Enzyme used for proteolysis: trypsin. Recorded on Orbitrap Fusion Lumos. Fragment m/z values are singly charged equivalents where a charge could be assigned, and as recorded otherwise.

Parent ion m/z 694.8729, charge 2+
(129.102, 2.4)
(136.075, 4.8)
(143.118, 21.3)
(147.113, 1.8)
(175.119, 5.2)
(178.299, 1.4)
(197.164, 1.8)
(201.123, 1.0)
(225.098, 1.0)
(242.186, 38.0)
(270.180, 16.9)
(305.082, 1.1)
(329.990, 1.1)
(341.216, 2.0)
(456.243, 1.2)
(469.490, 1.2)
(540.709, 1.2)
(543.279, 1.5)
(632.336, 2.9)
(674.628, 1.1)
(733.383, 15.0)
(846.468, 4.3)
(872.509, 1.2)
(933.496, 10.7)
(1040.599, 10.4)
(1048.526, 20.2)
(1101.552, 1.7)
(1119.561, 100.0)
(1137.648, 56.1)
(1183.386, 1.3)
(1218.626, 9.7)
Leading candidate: [+57.0215]-LVADSITSQLER
Confidence: 75%
Competing matches: -
Peak annotations:
* 143.12 = a1
* 175.12 = y1
* 201.12 = int. SI
* 242.19 = a2
* 270.18 = b2
* 341.22 = b3
* 456.24 = b4
* 543.28 = b5
* 632.34 = y5
* 733.38 = y6
* 846.47 = y7
* 933.50 = y8
* 1048.53 = y9
* 1101.55 = y10-H2O
* 1119.56 = y10
* 1218.63 = y11